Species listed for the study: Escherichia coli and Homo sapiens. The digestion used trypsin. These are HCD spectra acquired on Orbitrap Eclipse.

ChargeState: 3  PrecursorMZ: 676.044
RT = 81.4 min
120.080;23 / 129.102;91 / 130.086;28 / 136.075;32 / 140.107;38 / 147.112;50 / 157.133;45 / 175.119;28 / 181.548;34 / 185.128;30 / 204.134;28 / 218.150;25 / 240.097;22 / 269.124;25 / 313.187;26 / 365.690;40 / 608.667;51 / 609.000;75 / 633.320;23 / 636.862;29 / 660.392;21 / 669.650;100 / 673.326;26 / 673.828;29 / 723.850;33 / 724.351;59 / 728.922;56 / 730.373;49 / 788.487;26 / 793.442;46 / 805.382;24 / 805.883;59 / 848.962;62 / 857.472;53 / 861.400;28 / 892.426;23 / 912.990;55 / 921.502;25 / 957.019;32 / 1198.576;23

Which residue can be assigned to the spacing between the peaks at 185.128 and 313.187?
Peak-to-peak difference 128.059; matches glutamine (Q), residue mass 128.059.

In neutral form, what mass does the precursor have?
The calculation (m/z − 1.00728) × 3 returns 2025.110 Da.

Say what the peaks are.
  147.112 y1 +K
  218.150 y2 +A
  660.392 y6
  788.487 y7 +K
  636.862 y11^2+
  728.922 y12^2+ +K[+56.0262]
  793.442 y13^2+ +E
  857.472 y14^2+ +Q
  921.502 y15^2+ +Q
  957.019 y16^2+ +A
  185.128 b2 +LA
  313.187 b3 +Q
  129.102 y1-18
  130.086 y1-17
  848.962 y14-17^2+
  912.990 y15-17^2+
  157.133 a2

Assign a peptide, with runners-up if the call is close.
* LAQQEK[+56.0262]QEQVKIESLAK | 0.90